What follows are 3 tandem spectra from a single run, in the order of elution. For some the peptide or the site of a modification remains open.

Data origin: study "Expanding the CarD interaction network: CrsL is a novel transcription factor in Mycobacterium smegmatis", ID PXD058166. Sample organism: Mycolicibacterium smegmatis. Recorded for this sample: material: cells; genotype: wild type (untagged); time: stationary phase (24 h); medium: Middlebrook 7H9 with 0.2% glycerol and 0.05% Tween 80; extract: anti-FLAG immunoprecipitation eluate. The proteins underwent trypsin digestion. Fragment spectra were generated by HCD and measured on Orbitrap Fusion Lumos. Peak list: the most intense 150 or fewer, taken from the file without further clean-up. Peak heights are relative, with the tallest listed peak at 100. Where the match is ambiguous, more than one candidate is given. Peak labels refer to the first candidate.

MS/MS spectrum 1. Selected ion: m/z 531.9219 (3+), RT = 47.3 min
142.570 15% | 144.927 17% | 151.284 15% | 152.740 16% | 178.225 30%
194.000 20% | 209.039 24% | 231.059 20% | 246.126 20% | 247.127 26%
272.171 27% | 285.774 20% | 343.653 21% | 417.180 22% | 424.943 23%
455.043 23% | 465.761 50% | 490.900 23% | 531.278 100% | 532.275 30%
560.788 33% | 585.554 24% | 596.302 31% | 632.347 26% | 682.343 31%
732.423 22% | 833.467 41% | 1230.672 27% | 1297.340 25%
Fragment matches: 560.79 is y9^2; 596.30 is y10^2; 682.34 is y12^2; 231.06 is b2
Call: DDATAILDDADRFR
Confidence: toss-up

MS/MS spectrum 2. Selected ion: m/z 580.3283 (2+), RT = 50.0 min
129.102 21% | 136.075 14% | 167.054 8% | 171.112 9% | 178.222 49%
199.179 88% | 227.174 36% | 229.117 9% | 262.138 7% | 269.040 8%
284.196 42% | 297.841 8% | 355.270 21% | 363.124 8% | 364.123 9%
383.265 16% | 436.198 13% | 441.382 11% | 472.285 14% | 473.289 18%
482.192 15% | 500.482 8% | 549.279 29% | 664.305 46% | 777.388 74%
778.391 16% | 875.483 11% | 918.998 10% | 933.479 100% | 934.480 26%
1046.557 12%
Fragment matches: 436.20 is y3; 549.28 is y4; 664.31 is y5; 777.39 is y6; 933.48 is y8; 1046.56 is y9; 227.17 is b2; 284.20 is b3; 383.27 is b4; 199.18 is a2; 355.27 is a4; 171.11 is internal-LG; 229.12 is internal-ID; 778.39 is y6 13C; 934.48 is y8 13C
Call: ILGVIDLTC(cam)R
Confidence: near certain

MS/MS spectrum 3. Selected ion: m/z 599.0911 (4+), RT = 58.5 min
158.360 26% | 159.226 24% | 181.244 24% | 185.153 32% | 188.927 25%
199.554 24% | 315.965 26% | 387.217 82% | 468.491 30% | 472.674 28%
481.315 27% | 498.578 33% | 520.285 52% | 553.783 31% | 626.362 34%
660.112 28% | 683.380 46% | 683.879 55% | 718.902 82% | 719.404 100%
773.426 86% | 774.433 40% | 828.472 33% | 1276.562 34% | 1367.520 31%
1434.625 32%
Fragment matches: 773.43 is y7; 387.22 is y7^2; 520.29 is b10^2; 626.36 is b12^2; 683.38 is b13^2; 718.90 is b14^2; 683.88 is b13^2 13C; 719.40 is b14^2 13C; 774.43 is y7 13C
Call: HLAGELAPHILVNAIAPGLFPSR
Confidence: toss-up